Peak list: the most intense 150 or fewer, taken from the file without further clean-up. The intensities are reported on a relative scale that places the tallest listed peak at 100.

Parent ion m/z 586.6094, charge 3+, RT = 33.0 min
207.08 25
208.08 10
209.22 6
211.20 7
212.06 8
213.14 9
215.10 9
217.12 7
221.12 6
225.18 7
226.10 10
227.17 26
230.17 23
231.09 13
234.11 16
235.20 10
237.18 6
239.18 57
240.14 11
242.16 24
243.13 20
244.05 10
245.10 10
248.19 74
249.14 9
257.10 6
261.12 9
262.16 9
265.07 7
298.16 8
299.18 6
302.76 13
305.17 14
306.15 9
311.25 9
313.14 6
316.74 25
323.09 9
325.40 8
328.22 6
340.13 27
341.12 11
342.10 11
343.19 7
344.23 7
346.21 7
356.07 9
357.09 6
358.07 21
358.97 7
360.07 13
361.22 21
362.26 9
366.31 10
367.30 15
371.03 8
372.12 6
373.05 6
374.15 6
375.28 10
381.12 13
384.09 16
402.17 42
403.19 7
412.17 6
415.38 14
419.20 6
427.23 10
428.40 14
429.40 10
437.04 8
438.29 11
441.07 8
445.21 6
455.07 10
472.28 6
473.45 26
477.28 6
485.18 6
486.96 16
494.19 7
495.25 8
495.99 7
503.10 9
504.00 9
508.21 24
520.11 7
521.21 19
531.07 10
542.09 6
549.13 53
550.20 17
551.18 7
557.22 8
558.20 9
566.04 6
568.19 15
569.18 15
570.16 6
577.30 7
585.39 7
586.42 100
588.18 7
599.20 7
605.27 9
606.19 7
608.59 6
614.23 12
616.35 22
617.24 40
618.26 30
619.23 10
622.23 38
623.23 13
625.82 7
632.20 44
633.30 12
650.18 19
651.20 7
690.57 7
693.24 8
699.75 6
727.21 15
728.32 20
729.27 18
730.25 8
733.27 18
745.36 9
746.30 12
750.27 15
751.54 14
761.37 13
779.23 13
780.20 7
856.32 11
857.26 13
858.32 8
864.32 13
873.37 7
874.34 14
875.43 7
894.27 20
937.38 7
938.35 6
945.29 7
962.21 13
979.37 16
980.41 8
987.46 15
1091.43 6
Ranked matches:
1. HTYFTEDNQNFITK: very high
Mods: none | Calculated monoisotopic mass: 1756.8057 Da | Precursor error: +0.4 ppm | Matched intensity: 27% | Source protein: Regulatory protein RapK (rapK, O34930) | Location: 74-87
Peak identities:
  248.19 y2
  361.22 y3
  374.15 a3
  384.09 b3-H2O
  402.17 b3
  403.19 b3 13C
  508.21 y4
  549.13 b4
  550.20 b4 13C
  605.27 y10++ or y5-NH3
  617.24 b10-NH3++ or b10-H2O++
  622.23 y5
  623.23 y5 13C
  625.82 b10++
  632.20 b5-H2O
  633.30 b5-H2O 13C
  650.18 b5
  651.20 b5 13C
  699.75 b11++
  750.27 y6
  779.23 b6
  780.20 b6 13C
  864.32 y7
  894.27 b7
  979.37 y8
  980.41 y8 13C
  1091.43 y9-NH3

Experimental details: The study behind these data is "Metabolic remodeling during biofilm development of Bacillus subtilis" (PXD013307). This one is from Bacillus subtilis subsp. subtilis NCIB 3610 = ATCC 6051 = DSM 10. Conditions of this sample: strain: NCIB 3610; material: pellicle biofilm cells; time: 28 h. Cleaved with trypsin. Note that fragmentation was by HCD. Fragment tolerance: 0.5 m/z.